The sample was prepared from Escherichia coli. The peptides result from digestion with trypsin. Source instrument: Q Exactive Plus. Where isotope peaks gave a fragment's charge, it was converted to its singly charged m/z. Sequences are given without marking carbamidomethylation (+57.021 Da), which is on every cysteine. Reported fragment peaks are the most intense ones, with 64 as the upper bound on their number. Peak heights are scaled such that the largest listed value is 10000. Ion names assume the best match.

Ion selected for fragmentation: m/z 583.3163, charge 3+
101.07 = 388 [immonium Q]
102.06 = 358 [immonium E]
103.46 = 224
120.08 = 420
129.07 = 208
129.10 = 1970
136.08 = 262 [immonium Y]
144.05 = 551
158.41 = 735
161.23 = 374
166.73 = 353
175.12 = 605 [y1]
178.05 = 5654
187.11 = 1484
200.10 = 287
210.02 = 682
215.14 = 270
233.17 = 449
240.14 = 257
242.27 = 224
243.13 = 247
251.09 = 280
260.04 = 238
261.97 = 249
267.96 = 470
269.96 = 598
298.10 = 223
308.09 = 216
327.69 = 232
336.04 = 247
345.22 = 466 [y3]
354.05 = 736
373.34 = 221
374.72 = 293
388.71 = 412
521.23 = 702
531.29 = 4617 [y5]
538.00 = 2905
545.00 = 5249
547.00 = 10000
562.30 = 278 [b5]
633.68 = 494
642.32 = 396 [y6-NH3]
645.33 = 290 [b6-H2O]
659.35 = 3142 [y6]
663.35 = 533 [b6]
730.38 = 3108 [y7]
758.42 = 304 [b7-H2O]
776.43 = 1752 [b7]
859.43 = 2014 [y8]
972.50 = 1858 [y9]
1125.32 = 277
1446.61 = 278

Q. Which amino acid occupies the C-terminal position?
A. Arginine (R).

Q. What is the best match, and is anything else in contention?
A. AYKAQTILEAQGEVAR (confident)

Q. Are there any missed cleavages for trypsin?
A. Cleavage did not occur after K3; the total is 1.

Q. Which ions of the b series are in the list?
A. b5, b6 and b7.